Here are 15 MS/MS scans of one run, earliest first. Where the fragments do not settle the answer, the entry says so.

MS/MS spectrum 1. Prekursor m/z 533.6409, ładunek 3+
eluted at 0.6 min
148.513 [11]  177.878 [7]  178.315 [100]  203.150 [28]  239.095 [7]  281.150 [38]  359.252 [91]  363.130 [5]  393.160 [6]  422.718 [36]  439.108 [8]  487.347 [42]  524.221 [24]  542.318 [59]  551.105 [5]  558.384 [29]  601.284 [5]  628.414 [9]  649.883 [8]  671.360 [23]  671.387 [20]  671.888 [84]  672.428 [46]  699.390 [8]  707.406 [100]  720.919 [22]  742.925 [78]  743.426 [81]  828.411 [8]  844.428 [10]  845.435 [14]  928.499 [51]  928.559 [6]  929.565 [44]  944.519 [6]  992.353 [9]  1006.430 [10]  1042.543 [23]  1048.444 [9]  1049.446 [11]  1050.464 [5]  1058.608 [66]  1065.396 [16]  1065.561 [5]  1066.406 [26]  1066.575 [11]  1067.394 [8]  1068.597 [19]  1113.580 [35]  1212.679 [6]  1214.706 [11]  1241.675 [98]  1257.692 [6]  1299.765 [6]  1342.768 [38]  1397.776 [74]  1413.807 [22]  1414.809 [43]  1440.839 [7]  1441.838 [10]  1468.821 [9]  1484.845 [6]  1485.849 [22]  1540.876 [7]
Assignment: KGRKANEKERQAAL
ID confidence: near certain, 99%
Not ruled out: nothing close
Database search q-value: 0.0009; Measured neutral mass: 1597.901 Da
Assignments:
- c2, 203.150
- c3, 359.252
- c4, 487.347
- z5, 542.318
- c5, 558.384
- z6, 671.360
- c11(2+), 671.888
- c6, 672.428
- z12(2+), 699.390
- y12(2+), 707.406
- c13(2+), 742.925
- c13(2+) iso1, 743.426
- z8, 928.499
- c8-H, 928.559
- c8, 929.565
- y8, 944.519
- z9, 1042.543
- c9, 1058.608
- z10, 1113.580
- c10, 1214.706
- z11, 1241.675
- y11, 1257.692
- c11, 1342.768
- z12, 1397.776
- y12, 1413.807
- c13, 1484.845

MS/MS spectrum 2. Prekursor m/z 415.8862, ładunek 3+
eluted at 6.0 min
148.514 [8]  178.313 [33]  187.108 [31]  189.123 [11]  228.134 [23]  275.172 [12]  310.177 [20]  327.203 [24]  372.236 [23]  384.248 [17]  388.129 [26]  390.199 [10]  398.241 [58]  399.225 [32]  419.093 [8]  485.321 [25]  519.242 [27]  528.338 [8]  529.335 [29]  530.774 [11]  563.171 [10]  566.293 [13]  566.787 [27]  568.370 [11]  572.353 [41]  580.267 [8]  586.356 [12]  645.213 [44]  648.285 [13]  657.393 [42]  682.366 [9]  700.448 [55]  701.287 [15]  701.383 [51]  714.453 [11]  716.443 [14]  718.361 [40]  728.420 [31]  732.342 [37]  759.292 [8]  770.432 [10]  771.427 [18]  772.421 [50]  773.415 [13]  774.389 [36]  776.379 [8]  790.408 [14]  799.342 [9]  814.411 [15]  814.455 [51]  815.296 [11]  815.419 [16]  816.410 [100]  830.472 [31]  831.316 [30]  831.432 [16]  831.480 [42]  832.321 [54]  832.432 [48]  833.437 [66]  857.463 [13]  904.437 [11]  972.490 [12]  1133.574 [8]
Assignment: EKDEEKQRAL
ID confidence: very likely, 90%
Not ruled out: nothing close
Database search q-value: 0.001; Measured neutral mass: 1244.637 Da
Assignments:
- c2, 275.172
- c3, 390.199
- c4, 519.242
- c8(2+), 530.774
- c9(2+), 566.293
- c5, 648.285
- z6, 728.420
- c6, 776.379
- z7, 857.463
- c7, 904.437
- z8, 972.490

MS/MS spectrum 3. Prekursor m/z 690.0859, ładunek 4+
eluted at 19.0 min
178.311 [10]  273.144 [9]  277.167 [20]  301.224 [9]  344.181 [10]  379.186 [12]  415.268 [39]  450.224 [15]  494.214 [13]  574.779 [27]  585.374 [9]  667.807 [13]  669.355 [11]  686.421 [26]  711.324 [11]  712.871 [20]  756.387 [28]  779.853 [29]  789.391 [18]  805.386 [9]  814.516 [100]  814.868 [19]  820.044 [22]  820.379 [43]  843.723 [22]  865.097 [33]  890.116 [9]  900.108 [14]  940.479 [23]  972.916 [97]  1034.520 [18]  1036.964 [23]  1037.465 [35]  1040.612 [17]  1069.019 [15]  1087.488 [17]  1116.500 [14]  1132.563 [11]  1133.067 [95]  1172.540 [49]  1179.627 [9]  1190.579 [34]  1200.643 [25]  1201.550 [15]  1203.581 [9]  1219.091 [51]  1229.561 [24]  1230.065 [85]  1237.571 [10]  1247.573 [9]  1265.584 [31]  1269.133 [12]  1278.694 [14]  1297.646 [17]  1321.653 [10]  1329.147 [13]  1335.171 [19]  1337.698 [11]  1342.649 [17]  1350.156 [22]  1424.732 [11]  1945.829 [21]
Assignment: LVANLGTKEPC[Carbamidomethyl]HSSDPRC[Carbamidomethyl]PKDGRY
ID confidence: near certain, 99%
Not ruled out: nothing close
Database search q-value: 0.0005; Measured neutral mass: 2756.314 Da
Assignments:
- c3, 301.224
- z3, 379.186
- c4, 415.268
- z4, 494.214
- c6, 585.374
- z11(2+), 667.807
- c12(2+), 669.355
- c7, 686.421
- z12(2+), 711.324
- c13(2+), 712.871
- c14(2+), 756.387
- z13(2+), 779.853
- b15(2+), 805.386
- c8, 814.516
- z21(3+), 820.044
- z21(3+) iso1, 820.379
- z22(3+), 843.723
- c23(3+), 865.097
- c17(2+), 940.479
- z16(2+), 972.916
- z17(2+), 1036.964
- z17(2+) iso1, 1037.465
- c10, 1040.612
- c19(2+), 1069.019
- z18(2+), 1087.488
- c20(2+), 1133.067
- z20(2+), 1172.540
- c21(2+), 1190.579
- c11, 1200.643
- c22(2+), 1219.091
- z21(2+), 1229.561
- y21(2+), 1237.571
- z10, 1247.573
- c12, 1337.698
- c13, 1424.732
- z16+H, 1945.829

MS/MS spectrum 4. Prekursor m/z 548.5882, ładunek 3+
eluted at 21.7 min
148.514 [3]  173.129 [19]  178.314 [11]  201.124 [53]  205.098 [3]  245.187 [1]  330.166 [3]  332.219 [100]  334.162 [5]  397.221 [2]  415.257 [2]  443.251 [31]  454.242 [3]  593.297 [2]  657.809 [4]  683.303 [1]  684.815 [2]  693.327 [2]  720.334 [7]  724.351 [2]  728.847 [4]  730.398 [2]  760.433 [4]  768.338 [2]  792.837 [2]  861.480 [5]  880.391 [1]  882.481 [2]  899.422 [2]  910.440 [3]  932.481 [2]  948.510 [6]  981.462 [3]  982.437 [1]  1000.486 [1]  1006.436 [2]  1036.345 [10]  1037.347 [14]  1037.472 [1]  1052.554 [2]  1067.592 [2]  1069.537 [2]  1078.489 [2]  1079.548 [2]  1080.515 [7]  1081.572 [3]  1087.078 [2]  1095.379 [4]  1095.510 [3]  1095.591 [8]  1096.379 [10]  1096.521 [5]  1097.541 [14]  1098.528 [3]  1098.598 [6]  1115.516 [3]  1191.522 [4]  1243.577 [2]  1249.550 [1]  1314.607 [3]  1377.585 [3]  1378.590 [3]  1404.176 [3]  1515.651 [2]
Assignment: LHEGKAEM[Oxidation]ADQAAAW
ID confidence: very likely, 90%
Not ruled out: nothing close
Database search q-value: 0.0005; Measured neutral mass: 1642.743 Da
Assignments:
- y1, 205.098
- c3, 397.221
- c4, 454.242
- c12(2+), 657.809
- b13(2+), 684.815
- c13(2+), 693.327
- b14(2+), 720.334
- c14(2+), 728.847
- c9, 1000.486
- c10, 1115.516
- z11, 1191.522
- c11, 1243.577
- z12+H, 1249.550
- c12, 1314.607
- z13, 1377.585
- z13+H, 1378.590
- z14+H, 1515.651

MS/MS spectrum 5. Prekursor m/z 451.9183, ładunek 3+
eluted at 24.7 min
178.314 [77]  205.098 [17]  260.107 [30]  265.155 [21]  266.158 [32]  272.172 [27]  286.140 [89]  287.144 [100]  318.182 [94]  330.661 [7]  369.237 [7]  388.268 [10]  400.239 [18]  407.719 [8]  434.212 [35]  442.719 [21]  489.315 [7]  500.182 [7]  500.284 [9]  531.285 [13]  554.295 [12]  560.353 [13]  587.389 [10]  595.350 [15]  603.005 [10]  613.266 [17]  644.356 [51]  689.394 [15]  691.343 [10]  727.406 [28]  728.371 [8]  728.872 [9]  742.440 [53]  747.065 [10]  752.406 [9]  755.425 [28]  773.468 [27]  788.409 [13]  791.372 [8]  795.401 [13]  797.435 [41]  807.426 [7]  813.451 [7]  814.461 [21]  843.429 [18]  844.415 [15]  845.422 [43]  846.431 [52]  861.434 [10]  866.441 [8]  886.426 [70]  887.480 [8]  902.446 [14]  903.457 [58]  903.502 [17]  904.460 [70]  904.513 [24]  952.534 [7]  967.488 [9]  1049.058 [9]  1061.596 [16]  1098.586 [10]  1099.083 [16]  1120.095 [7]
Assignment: TLRTAETITGKY
ID confidence: very likely, 90%
Not ruled out: nothing close
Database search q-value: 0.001; Measured neutral mass: 1352.733 Da
Assignments:
- c3, 388.268
- c4, 489.315
- c5, 560.353
- c11(2+), 595.350
- c6, 689.394
- z7, 795.401
- z8, 866.441
- z9, 967.488
- c10, 1061.596

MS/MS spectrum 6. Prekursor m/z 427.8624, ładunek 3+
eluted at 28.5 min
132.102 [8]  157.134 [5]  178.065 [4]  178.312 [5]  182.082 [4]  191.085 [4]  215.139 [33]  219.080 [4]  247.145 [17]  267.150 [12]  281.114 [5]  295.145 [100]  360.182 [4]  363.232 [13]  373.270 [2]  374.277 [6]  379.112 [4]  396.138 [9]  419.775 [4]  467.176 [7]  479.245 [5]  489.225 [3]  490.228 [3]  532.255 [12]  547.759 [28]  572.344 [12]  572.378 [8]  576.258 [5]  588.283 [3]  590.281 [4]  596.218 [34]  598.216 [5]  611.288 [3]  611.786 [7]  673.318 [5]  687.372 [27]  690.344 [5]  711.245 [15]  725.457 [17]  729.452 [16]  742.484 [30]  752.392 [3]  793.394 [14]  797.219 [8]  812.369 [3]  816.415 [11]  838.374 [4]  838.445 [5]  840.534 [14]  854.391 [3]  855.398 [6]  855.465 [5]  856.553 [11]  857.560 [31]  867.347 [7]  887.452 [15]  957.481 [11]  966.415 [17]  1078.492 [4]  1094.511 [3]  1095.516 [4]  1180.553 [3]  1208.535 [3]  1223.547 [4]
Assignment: SMC[Carbamidomethyl]AEDRVKW
ID confidence: near certain, 99%
Not ruled out: nothing close
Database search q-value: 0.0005; Measured neutral mass: 1280.565 Da
Assignments:
- a2, 191.085
- b2, 219.080
- b3, 379.112
- c3, 396.138
- c4, 467.176
- y8(2+), 532.255
- c9(2+), 547.759
- z4, 572.344
- c5, 596.218
- z5, 687.372
- c6, 711.245
- z6, 816.415
- c7, 867.347
- z7, 887.452
- c8, 966.415
- c9, 1094.511
- c9 iso1, 1095.516

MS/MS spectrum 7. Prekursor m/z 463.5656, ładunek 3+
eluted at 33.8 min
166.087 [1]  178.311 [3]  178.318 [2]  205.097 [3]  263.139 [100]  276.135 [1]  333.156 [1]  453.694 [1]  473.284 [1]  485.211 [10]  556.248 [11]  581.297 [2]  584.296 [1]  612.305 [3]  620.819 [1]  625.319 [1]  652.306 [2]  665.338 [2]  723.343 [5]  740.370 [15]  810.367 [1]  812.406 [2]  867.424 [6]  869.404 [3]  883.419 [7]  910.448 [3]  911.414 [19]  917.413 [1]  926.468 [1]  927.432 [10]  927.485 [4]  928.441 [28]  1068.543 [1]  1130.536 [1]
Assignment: LERGHTEIDTAF
ID confidence: likely, 65%
Not ruled out: LERGHTELDTAF (long shot, 25%)
I/L variants: identical fragment masses.
Measured neutral mass: 1387.675 Da
Assignments for the first candidate:
- y1, 166.087
- c4, 473.284
- b11(2+), 612.305
- c11(2+), 620.819
- z8, 917.413
- c9, 1068.543
- z10, 1130.536

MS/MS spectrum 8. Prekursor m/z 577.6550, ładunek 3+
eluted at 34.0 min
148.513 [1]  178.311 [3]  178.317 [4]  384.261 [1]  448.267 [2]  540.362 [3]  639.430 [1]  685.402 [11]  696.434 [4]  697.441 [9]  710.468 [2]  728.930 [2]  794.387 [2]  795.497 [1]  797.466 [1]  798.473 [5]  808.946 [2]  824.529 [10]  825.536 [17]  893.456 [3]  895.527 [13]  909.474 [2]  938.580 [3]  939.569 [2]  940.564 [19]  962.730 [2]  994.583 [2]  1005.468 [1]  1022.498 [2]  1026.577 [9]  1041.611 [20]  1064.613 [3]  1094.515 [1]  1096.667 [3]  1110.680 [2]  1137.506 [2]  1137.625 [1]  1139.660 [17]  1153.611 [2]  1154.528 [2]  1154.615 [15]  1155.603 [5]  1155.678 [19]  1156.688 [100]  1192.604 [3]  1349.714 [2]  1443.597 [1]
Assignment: VPVARVAEVRGPAHC[Carbamidomethyl]L
ID confidence: very likely, 90%
Not ruled out: nothing close
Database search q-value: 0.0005; Measured neutral mass: 1729.943 Da
Assignments:
- c4, 384.261
- c5, 540.362
- c6, 639.430
- c7, 710.468
- c14(2+), 728.930
- z7, 794.387
- c15(2+), 808.946
- z8, 893.456
- y8, 909.474
- c9, 938.580
- z9, 1022.498
- z11, 1192.604
- z12+H, 1349.714

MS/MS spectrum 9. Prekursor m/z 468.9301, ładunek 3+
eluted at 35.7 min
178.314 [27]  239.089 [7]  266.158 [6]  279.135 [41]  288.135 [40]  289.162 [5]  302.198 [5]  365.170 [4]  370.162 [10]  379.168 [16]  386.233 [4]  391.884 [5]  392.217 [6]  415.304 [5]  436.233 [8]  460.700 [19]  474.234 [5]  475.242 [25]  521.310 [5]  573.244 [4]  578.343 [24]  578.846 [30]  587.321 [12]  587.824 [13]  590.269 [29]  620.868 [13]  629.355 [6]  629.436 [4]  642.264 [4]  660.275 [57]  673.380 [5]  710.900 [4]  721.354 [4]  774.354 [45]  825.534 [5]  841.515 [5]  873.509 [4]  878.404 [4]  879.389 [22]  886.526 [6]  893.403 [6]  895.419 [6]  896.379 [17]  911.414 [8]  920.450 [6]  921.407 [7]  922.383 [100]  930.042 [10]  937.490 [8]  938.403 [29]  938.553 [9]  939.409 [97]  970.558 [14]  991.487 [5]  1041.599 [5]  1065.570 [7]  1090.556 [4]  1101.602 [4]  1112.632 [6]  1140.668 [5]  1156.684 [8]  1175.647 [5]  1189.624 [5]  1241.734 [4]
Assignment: AKVVLTDPEAAKY
ID confidence: very likely, 90%
Not ruled out: nothing close
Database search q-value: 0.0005; Measured neutral mass: 1403.768 Da
Assignments:
- c4, 415.304
- z4, 436.233
- c12(2+), 620.868
- c6, 629.436
- c8, 841.515
- z8, 878.404
- c9, 970.558
- z9, 991.487
- c10, 1041.599
- z10, 1090.556
- c11, 1112.632
- z11, 1189.624

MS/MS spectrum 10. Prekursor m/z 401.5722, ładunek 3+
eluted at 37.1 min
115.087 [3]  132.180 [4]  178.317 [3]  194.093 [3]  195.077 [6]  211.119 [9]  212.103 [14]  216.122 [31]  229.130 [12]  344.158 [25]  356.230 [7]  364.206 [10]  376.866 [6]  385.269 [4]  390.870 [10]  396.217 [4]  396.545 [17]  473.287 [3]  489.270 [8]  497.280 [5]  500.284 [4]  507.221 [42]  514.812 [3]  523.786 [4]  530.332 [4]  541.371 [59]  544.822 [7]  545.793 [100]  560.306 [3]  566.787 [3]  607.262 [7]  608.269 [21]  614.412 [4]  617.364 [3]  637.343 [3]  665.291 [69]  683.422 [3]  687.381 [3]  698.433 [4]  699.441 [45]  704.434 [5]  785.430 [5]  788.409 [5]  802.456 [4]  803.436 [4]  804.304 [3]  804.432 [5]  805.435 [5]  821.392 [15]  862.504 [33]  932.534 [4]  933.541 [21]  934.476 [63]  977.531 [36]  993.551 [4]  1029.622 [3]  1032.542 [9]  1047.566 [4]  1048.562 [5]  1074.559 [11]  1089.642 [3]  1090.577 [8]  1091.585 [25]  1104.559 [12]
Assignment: TGVPQHVPVRL
ID confidence: very likely, 90%
Not ruled out: nothing close
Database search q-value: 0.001; Measured neutral mass: 1201.695 Da
Assignments:
- y8(2+), 473.287
- c5, 500.284
- z9(2+), 514.812
- c10(2+), 544.822
- c6, 637.343
- z6, 704.434
- c9, 932.534
- z9+H, 1029.622

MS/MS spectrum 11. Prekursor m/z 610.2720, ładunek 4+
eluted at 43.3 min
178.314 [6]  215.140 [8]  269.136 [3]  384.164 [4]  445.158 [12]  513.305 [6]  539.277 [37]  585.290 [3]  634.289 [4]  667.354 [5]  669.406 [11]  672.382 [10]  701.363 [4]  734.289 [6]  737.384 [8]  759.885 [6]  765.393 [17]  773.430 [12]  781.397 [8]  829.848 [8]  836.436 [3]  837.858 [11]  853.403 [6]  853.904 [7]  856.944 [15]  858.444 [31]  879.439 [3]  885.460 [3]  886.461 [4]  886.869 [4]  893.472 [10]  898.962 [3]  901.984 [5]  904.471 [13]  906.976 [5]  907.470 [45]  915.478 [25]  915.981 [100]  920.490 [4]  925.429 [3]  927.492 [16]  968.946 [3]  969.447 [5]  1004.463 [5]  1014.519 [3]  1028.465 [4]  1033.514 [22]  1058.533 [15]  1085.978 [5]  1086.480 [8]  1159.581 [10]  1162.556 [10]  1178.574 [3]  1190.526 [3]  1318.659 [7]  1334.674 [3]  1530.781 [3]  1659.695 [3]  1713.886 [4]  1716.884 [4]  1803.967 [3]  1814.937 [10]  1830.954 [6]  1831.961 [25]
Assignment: HGGDLVANYPYDETRSGSAHEY
ID confidence: very likely, 90%
Not ruled out: nothing close
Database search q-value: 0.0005; Measured neutral mass: 2437.059 Da
Assignments:
- c3, 269.136
- c4, 384.164
- c7, 667.354
- z7, 734.289
- c8, 781.397
- z14(2+), 829.848
- y14(2+), 837.858
- c15(2+), 853.403
- c15(2+) iso1, 853.904
- z15(2+), 886.869
- c17(2+), 925.429
- c18(2+), 968.946
- c18(2+) iso1, 969.447
- c19(2+), 1004.463
- z18(2+), 1028.465
- z19(2+), 1085.978
- z19(2+) iso1, 1086.480
- z14+H, 1659.695

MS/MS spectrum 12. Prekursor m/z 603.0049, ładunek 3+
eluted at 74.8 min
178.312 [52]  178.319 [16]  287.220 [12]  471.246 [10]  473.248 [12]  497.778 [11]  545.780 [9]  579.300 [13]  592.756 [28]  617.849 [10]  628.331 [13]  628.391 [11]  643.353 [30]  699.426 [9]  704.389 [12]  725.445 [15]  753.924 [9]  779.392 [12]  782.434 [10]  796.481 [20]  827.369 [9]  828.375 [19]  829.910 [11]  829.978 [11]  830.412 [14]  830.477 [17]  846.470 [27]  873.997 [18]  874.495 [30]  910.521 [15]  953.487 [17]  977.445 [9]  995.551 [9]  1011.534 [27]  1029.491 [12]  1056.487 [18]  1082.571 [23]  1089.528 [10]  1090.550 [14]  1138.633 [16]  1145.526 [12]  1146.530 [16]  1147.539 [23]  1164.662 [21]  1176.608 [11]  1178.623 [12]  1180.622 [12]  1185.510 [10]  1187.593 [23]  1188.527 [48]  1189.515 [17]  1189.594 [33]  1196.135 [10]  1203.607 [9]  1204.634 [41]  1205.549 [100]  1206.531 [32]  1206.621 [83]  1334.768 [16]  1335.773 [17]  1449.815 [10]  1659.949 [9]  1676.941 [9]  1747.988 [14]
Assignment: RLQVGGANPEVLPGPRF
ID confidence: very likely, 90%
Not ruled out: nothing close
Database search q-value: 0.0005; Measured neutral mass: 1805.993 Da
Assignments:
- c2, 287.220
- b12(2+), 617.849
- c6, 628.391
- c7, 699.426
- c16(2+), 829.978
- c16(2+) iso1, 830.477
- c9, 910.521
- z9, 995.551
- c11, 1138.633
- y11-H2O, 1178.623
- z11, 1180.622

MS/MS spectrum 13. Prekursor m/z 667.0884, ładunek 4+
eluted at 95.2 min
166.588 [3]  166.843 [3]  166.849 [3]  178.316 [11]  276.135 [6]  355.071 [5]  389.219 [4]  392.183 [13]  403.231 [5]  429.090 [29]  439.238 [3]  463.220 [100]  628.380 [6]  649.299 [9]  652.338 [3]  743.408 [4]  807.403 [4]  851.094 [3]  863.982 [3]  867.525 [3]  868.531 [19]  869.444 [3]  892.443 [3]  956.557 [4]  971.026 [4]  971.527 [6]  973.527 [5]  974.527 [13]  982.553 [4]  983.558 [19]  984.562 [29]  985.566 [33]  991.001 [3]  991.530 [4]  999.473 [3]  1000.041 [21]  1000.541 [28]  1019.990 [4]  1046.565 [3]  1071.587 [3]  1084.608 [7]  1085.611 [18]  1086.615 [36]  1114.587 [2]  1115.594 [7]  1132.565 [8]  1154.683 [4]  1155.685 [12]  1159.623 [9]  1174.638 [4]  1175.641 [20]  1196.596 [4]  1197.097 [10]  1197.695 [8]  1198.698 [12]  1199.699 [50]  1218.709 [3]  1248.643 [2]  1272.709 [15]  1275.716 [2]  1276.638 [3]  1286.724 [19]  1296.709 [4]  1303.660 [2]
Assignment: EKQKPDGVFQEDAPVIHQEMIGGL
ID confidence: very likely, 90%
Not ruled out: nothing close
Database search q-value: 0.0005; Measured neutral mass: 2664.324 Da
Assignments:
- c3, 403.231
- c5, 628.380
- c11(2+), 652.338
- c6, 743.408
- b21(3+), 807.403
- c23(3+), 851.094
- y16(2+), 892.443
- z19(2+), 1019.990
- c9, 1046.565
- z21(2+), 1132.565
- z22(2+), 1196.596
- z22(2+) iso1, 1197.097
- c11, 1303.660

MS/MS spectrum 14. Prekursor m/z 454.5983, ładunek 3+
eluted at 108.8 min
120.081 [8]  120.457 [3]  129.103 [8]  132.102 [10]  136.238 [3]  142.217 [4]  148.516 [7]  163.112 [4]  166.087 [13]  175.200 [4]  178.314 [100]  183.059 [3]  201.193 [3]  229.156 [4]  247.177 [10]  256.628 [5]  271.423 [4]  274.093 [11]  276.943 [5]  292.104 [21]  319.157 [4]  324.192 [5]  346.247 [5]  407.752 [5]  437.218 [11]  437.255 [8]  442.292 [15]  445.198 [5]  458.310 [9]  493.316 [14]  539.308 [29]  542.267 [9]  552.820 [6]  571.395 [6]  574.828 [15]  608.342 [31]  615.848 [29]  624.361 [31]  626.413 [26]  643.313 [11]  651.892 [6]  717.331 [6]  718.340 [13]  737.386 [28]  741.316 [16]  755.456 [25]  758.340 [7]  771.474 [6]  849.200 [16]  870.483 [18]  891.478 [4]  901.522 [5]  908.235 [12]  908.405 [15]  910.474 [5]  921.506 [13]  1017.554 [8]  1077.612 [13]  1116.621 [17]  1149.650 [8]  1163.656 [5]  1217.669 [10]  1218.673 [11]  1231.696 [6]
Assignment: KTVFDEAIRAVL
ID confidence: near certain, 99%
Not ruled out: nothing close
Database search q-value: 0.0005; Measured neutral mass: 1360.773 Da
Assignments:
- F immonium, 120.081
- y1, 132.102
- c2, 247.177
- c3, 346.247
- z4, 442.292
- y4, 458.310
- c4, 493.316
- c9(2+), 539.308
- y5, 571.395
- c10(2+), 574.828
- c5, 608.342
- b11(2+), 615.848
- c11(2+), 624.361
- z6, 626.413
- c6, 737.386
- z7, 755.456
- y7, 771.474
- z8, 870.483
- c8, 921.506
- z9, 1017.554
- c9, 1077.612
- z10, 1116.621
- z11, 1217.669
- z11+H, 1218.673

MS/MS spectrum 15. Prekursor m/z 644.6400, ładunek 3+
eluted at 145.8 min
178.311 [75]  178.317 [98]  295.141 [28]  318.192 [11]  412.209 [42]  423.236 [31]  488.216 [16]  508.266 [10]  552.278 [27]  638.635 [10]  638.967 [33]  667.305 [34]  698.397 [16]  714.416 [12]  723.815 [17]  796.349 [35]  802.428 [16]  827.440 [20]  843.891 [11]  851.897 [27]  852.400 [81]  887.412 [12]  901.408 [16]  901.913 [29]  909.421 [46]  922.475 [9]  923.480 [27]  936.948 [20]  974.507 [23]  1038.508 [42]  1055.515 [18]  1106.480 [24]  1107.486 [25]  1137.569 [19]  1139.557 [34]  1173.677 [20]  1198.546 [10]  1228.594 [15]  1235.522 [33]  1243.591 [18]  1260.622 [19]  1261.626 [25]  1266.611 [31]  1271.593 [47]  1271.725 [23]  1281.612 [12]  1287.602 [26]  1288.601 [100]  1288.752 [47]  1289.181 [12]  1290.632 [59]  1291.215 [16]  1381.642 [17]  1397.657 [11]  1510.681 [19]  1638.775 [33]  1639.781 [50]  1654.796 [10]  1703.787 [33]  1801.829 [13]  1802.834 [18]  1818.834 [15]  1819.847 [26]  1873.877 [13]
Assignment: NYKEDEYFENIIQNL
ID confidence: near certain, 99%
Not ruled out: nothing close
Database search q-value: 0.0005; Measured neutral mass: 1930.898 Da
Assignments:
- c2, 295.141
- c3, 423.236
- c4, 552.278
- precursor-H2O(3+), 638.635
- precursor-NH3(3+), 638.967
- c5, 667.305
- z6, 698.397
- y6, 714.416
- c6, 796.349
- z7, 827.440
- b13(2+), 843.891
- c13(2+), 852.400
- z8, 974.507
- c8, 1106.480
- c8 iso1, 1107.486
- z9, 1137.569
- c9, 1235.522
- z10, 1266.611
- z11, 1381.642
- y11, 1397.657
- z12, 1510.681
- z13, 1638.775
- z13+H, 1639.781
- y13, 1654.796
- c13, 1703.787
- z14, 1801.829
- z14 iso1, 1802.834

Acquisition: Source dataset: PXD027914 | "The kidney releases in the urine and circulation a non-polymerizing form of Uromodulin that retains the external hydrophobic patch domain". The sample is from Homo sapiens. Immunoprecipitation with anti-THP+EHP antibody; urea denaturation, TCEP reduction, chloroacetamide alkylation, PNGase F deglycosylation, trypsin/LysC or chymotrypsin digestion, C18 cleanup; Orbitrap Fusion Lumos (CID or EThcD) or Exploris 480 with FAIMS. Sample conditions: method: Orbitrap Fusion Lumos, chymotrypsin digest, EThcD. Enzyme: chymotrypsin. Ions fragmented via EThcD.